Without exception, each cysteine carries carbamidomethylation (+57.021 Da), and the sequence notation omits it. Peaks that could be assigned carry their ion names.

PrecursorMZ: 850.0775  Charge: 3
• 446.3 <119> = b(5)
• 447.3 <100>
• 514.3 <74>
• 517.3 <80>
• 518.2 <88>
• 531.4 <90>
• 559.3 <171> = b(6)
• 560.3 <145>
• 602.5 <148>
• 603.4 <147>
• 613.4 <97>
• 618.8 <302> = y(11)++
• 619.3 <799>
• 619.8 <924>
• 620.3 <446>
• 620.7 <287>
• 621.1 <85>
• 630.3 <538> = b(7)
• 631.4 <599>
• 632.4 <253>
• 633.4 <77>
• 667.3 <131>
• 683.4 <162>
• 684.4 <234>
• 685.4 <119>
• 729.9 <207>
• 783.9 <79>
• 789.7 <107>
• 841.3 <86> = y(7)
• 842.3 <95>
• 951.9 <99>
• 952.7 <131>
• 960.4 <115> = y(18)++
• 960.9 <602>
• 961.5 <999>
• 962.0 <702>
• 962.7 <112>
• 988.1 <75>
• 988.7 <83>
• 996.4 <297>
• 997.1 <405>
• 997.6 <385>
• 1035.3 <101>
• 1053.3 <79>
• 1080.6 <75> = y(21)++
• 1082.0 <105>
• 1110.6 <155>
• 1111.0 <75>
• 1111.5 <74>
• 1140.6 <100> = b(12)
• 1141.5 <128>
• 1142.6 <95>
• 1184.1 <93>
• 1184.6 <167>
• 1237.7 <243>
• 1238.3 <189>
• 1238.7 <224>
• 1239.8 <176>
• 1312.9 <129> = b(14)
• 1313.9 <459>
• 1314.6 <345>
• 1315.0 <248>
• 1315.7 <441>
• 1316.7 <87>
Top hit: AIFGGLAPGKPMATPPSNYEGGEMR
Est. probability: 0.90
Modifications: none; Precursor mass error: -5.6 ppm; Matched intensity: 11%; Cleavages seen: 7 of 24; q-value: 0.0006; Taxon: Prymnesium parvum; Neutral mass: 2547.211 Da; Residues whose order the peaks leave open: A1-G4, P8-M12, A13-T14, P15-N18, Y19-R25

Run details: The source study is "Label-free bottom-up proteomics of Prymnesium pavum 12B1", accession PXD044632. Source organism: Prymnesium parvum. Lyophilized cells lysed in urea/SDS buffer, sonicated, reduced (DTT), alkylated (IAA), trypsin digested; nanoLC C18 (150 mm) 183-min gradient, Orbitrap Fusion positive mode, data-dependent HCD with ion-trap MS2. The sample: strain: 12B1; material: lyophilized cell pellet; extract: tryptic peptides (urea/SDS lysate). Proteins were digested with trypsin. Which instrument and fragmentation? Orbitrap Fusion and CID. Fragments were measured at unit resolution, so match them within 0.5 m/z.